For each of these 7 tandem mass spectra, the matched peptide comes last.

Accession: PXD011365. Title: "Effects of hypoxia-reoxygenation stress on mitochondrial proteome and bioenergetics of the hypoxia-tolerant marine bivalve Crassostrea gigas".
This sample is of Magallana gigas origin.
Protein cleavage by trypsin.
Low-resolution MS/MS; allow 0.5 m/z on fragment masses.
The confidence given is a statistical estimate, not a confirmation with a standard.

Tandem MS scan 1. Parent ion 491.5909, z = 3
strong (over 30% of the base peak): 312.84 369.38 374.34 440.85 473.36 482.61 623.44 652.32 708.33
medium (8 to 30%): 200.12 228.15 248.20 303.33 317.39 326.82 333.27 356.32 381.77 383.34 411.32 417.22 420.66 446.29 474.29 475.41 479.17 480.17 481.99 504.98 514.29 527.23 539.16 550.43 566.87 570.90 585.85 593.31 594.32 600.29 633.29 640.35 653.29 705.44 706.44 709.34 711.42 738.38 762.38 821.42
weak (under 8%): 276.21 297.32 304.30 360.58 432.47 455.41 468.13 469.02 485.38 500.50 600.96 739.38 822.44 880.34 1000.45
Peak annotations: 303.33 -> y2 +QR | 374.34 -> y3 +A | 473.36 -> y4 +V | 633.29 -> y5 +C[Carbamidomethyl] | 317.39 -> y5++ | 762.38 -> y6 +E | 381.77 -> y6++ | 417.22 -> y7++ +A | 566.87 -> y9++ +WI | 623.44 -> y10++ +I | 228.15 -> b2 +NI | 527.23 -> b4 +IW | 640.35 -> b5 +I | 711.42 -> b6 +A | 420.66 -> b7++ +E | 1000.45 -> b8 +C[Carbamidomethyl] | 550.43 -> b9++ +V | 585.85 -> b10++ +A | 455.41 -> y4-H2O | 200.12 -> a2 | 356.32 -> b6++ or y3-H2O
Proposed peptides:
* NIIWIAEC[Carbamidomethyl]VAQR, 0.90
* C[Carbamidomethyl]IHQILDFLADK, 0.05
The evidence is split between these peptides.
Mods: carbamidomethylation on C8
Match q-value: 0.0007
Order not shown by the fragments: N1-I2, Q11-R12

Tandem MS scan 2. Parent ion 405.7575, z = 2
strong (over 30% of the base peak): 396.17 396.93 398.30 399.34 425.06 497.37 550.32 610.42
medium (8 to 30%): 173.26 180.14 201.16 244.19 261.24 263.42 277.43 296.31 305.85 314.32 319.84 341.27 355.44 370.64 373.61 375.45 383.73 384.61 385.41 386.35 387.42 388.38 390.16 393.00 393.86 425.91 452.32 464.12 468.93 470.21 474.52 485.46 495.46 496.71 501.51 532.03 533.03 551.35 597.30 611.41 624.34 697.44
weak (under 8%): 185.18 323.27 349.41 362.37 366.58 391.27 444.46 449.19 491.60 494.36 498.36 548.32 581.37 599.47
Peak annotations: 244.19 -> y2 +PK | 341.27 -> y3 +P | 398.30 -> y4 +G | 497.37 -> y5 +V | 610.42 -> y6 +I | 305.85 -> y6++ | 697.44 -> y7 +S | 349.41 -> y7++ | 201.16 -> b2 +LS | 314.32 -> b3 +I | 323.27 -> y3-H2O | 296.31 -> b3-H2O | 452.32 -> b5-H2O | 173.26 -> a2 | 396.93 -> parent-H2O++ | 498.36 -> y5 13C | 611.41 -> y6 13C
Proposed peptides:
* LSIVGPPK, 0.99
Mods: none
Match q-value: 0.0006
Order not shown by the fragments: P7-K8

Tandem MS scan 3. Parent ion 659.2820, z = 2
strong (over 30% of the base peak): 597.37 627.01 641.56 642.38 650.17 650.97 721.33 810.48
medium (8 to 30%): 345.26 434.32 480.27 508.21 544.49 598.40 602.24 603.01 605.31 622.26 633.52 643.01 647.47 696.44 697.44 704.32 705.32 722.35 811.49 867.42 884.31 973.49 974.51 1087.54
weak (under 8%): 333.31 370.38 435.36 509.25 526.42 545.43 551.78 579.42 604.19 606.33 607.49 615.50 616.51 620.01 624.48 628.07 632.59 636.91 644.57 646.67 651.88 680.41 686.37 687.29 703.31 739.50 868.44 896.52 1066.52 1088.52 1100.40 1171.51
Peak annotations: 333.31 -> y3 +DAK | 434.32 -> y4 +T | 597.37 -> y5 +Y | 696.44 -> y6 +V | 810.48 -> y7 +N | 973.49 -> y8 +Y | 1087.54 -> y9 +N | 544.49 -> y9++ | 345.26 -> b3 +DDN | 508.21 -> b4 +Y | 622.26 -> b5 +N | 721.33 -> b6 +V | 884.31 -> b7 +Y | 1100.40 -> b9 +TD | 1171.51 -> b10 +A | 579.42 -> y5-H2O | 605.31 -> b5-NH3 | 703.31 -> b6-H2O | 704.32 -> b6-NH3 | 867.42 -> b7-NH3 | 480.27 -> a4 | 650.17 -> parent-H2O++ | 435.36 -> y4 13C | 509.25 -> b4 13C | 598.40 -> y5 13C | 697.44 -> y6 13C | 705.32 -> b6-NH3 13C | 722.35 -> b6 13C | 811.49 -> y7 13C | 868.44 -> b7-NH3 13C | 974.51 -> y8 13C | 1088.52 -> y9 13C
Proposed peptides:
* DDNYNVYTDAK, 0.99
Mods: none
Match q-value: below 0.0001
Order not shown by the fragments: none

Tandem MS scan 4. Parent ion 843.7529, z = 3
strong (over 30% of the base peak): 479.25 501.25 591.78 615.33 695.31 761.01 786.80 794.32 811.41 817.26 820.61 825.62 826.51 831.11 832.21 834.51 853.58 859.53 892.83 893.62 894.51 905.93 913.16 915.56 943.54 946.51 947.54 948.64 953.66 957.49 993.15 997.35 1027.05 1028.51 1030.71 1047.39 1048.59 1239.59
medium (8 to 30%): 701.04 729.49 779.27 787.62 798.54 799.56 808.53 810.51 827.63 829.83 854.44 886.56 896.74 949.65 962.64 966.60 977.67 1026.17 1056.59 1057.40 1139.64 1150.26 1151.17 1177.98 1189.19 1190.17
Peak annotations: 957.49 -> y9 | 1028.51 -> y10 +A | 591.78 -> y12++ +PG | 1239.59 -> y13 +G | 905.93 -> y19++ | 962.64 -> y20++ +I | 947.54 -> b8 | 786.80 -> b16++ | 993.15 -> b20++ | 1177.98 -> b24++
Proposed peptides:
* EEAEFIIDGSQAGPGAPEVSLTGVR, 0.90
Mods: none
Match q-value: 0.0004
Order not shown by the fragments: E1-F5, I7-D8, G9-A12, P14-G15, P17-S20, L21-V24

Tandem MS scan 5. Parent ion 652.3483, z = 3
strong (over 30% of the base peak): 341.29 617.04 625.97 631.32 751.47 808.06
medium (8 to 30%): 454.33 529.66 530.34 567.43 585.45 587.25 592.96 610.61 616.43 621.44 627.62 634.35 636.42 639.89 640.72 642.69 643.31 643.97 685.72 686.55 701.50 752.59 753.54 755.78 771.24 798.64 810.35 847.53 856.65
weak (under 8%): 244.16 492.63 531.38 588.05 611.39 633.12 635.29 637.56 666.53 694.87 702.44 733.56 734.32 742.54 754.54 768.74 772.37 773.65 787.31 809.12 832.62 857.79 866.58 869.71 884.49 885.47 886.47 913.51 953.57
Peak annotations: 341.29 -> y3 +PPK | 454.33 -> y4 +I | 567.43 -> y5 +I | 666.53 -> y6 +V | 753.54 -> y7 +S | 866.58 -> y8 +L | 953.57 -> y9 +S | 616.43 -> b6 | 694.87 -> b14++ | 751.47 -> b15++ +I | 808.06 -> b16++ +I | 592.96 -> b12-H2O++ | 636.42 -> b13-H2O++ | 742.54 -> b15-H2O++ | 847.53 -> b17-H2O++ or y17-H2O++ | 856.65 -> y17++ or b17++
Proposed peptides:
* NEADSVVESASLSVIIPPK, 0.90
Mods: none
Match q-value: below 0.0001
Order not shown by the fragments: N1-V6, V7-A10, P17-K19

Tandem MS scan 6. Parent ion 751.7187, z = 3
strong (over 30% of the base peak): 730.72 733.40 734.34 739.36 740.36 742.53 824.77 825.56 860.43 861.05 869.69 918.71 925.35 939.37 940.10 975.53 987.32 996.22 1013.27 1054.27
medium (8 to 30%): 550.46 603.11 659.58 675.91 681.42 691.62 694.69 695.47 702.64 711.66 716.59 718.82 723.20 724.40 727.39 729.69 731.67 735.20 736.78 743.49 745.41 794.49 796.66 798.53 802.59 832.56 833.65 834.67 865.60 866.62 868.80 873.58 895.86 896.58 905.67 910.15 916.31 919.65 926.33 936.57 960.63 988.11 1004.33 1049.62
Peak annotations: 745.41 -> y7 | 832.56 -> y8 +S | 603.11 -> y12++ | 659.58 -> y13++ +L | 730.72 -> y15++ +AA | 925.35 -> y18++ +YLL | 960.63 -> y19++ +A | 996.22 -> y20++ +A | 681.42 -> b6 | 794.49 -> b7 +L | 865.60 -> b8 +A | 936.57 -> b9 +A | 1049.62 -> b10 +L | 711.66 -> b14++ | 940.10 -> b19++ | 1054.27 -> b21++ +DL | 866.62 -> b8 13C
Proposed peptides:
* YVAAYLLAALSGNNSPSADDLK, 0.90
Mods: none
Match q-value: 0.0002
Order not shown by the fragments: Y1-V2, Y5-L6, S11-N14, P16-D19, D20-L21

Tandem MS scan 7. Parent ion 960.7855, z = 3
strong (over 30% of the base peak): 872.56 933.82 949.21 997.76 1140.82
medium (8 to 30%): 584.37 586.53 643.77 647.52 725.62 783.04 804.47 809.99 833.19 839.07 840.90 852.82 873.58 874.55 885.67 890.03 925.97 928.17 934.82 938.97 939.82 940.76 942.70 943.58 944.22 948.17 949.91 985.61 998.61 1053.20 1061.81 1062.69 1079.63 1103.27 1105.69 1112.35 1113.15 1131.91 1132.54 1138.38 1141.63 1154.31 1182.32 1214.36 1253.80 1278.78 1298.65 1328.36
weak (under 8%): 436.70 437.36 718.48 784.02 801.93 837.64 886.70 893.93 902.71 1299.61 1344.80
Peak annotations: 647.52 -> y5 | 872.56 -> y7 +PK | 436.70 -> y7++ | 985.61 -> y8 +I | 586.53 -> y9++ +W | 725.62 -> y11++ +YD | 783.04 -> y12++ +D | 890.03 -> y14++ +DV | 997.76 -> y16++ +NT | 1061.81 -> y17++ +Q | 1112.35 -> y18++ +T | 1140.82 -> y19++ +G | 1214.36 -> y20++ +M[Oxidation] | 809.99 -> y20+++ | 1278.78 -> y21++ +E | 1328.36 -> y22++ +V | 1182.32 -> b20++ | 1344.80 -> b23-H2O++ | 873.58 -> y7 13C
Proposed peptides:
* QPVEM[Oxidation]GTQNTDVDYDWIPKETLER, 0.99
Mods: oxidation on M5
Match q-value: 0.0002
Order not shown by the fragments: Q1-P2, N9-T10, D11-V12, Y14-D15, P18-K19, T21-R24